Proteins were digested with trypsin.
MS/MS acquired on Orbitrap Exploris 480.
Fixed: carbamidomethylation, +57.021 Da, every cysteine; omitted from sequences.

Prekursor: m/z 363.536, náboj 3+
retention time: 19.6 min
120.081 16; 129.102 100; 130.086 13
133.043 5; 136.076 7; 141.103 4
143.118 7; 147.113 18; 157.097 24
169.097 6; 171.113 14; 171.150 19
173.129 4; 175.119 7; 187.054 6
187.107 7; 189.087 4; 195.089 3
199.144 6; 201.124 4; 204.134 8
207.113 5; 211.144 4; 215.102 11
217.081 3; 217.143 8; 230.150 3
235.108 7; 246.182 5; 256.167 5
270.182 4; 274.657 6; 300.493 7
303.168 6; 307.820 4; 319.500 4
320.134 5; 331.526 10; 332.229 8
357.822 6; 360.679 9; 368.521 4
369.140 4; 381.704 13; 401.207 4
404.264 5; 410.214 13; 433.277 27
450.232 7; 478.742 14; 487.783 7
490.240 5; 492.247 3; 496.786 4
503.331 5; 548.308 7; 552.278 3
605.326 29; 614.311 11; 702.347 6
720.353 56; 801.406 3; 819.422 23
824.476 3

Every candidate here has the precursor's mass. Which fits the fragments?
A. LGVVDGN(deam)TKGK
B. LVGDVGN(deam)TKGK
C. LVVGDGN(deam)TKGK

Answer: A, LGVVDGN(deam)TKGK. How many b and y ions does each candidate match? 15 for A, 12 for B and 11 for C.

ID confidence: 0.99
Identified fragments:
y1-H2O: 129.102
y7: 720.353
y6: 605.326
y4: 433.277
int(GV): 157.097
y8: 819.422
int(VV-CO): 171.150
y1: 147.113
b2: 171.113
y8++: 410.214
y1-NH3: 130.086
int(VD): 215.102
y7++: 360.679
y2: 204.134
y3: 332.229
y4++: 217.143
y2-NH3: 187.107
a2: 143.118
y5: 548.308
y6++: 303.168
y7-H2O: 702.347
y5++: 274.657
int(VV): 199.144
int(GVV): 256.167
b3: 270.182
y8-H2O++: 401.207
int(N(deam)T-CO): 189.087
int(N(deam)T): 217.081
y8-H2O: 801.406
int(TK): 230.150